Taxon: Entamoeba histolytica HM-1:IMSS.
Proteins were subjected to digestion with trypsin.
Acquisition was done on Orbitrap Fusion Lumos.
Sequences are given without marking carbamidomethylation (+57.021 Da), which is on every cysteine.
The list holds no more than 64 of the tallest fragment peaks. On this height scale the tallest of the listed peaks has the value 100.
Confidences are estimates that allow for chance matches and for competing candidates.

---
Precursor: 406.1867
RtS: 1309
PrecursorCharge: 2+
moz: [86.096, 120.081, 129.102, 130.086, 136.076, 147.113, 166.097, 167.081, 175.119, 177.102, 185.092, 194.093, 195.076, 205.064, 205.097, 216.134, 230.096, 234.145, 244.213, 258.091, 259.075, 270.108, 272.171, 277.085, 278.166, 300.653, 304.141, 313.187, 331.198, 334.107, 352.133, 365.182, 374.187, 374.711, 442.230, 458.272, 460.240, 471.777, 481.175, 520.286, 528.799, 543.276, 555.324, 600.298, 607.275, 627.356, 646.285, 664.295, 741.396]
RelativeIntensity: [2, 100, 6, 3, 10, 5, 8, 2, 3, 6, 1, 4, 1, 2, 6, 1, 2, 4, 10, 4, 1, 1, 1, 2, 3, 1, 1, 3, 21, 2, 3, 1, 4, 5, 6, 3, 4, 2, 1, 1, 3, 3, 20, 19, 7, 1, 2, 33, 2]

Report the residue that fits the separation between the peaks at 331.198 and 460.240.
It works out to 129.042, which fits glutamate (E) (residue mass 129.043).

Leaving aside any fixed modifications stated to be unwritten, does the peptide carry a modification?
Yes, the following: oxidation on M3.

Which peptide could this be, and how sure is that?
FGM[Oxidation]EPSK
Reliability: 99%

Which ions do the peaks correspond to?
imm F 120.08
y6 664.30
y3 331.20
y6-64 600.30
y5 607.28
b2 205.10
y4-18 442.23
a2 177.10
y1-18 129.10
y1 147.11
p-64^2 374.19
y2 234.15
y4 460.24
y1-17 130.09
y5-64 543.28
y3-18 313.19
b3 352.13
y6-18 646.29
internal PS-18 167.08
internal GM[Oxidation]E 334.11
internal M[Oxidation]E 277.09
internal GM[Oxidation] 205.06
b4 481.18
internal PS 185.09
y5^2 304.14
y2-18 216.13
internal M[Oxidation]E-18 259.08

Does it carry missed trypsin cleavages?
The peptide contains none.

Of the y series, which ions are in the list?
y1, y2, y3, y4, y5 and y6.

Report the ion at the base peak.
The m/z 120.081 peak is imm F, meaning the immonium ion of phenylalanine.

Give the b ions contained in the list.
b2, b3 and b4.